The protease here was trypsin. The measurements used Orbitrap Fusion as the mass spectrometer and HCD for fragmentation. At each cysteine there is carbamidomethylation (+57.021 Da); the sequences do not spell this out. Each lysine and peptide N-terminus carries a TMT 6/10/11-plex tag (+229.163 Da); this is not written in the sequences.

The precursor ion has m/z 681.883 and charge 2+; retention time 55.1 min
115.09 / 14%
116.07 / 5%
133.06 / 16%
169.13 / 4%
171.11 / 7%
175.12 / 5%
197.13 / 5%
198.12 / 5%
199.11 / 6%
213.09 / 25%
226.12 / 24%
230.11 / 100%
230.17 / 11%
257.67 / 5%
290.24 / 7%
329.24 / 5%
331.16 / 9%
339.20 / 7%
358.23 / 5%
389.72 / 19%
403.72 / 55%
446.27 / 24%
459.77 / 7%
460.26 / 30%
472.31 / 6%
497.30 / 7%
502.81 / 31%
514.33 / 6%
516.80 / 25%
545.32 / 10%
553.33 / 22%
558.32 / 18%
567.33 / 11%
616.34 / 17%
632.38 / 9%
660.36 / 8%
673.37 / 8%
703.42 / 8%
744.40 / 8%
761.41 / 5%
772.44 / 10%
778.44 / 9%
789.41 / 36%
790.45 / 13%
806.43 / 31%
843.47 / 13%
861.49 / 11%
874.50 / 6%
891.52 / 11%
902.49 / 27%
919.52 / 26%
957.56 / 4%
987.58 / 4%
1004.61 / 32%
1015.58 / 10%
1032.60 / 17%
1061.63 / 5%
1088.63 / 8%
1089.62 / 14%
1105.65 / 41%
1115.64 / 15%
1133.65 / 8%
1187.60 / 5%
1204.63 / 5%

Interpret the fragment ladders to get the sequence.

Precursor record: m/z 681.883 | charge 2+ | neutral mass 1361.751 Da.

y ladder, starting at 19.018 for water plus a proton, read from the C-terminus:
y1 133.06: +114.04 = N
y2 230.11: +97.05 = P
y3 331.16: +101.05 = T
How far from the last y ion to MH+? 1031.60 = a stretch of undetermined residues

The b series is read from the N-terminus and starts from a proton (1.007):
b1 358.23: +357.22 = Q with the terminal +229.16
b2 514.33: +156.10 = R
b4 806.43: +292.10 = possibly E + Y (order not shown)
b5 919.52: +113.09 = L/I
b6 1032.60: +113.08 = L/I
b7 1133.65: +101.05 = T
Remaining mass between the last b ion and MH+ - H2O: 211.10 = possibly N + P (order not shown)

So far the sequence reads QR[gap 292.10]LLTPN, with masses in place of the unread parts. I and L are not distinguished.

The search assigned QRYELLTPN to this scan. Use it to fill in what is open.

YE accounts for the 292.10 gap (calc. 292.106).
The whole peptide comes to 1361.751 Da, against 1361.751 measured.

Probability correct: 99%
Marked peaks:
ion	m/z
y1	133.06
y2	230.11
y3	331.16
b1	358.23
b2	514.33
b4	806.43
b4^2	403.72
b5	919.52
b5^2	460.26
b6	1032.60
b6^2	516.80
b7	1133.65
b7^2	567.33
y2-NH3	213.09
b2-NH3	497.30
b3-NH3	660.36
b4-NH3	789.41
b5-NH3	902.49
b6-NH3	1015.58
b7-H2O	1115.64
b7-H2O^2	558.32
a4	778.44
a5	891.52
a6	1004.61
a7	1105.65
prec-NH3^2	673.37
internal-TP-CO	171.11
internal-TP	199.11
tag ion	230.17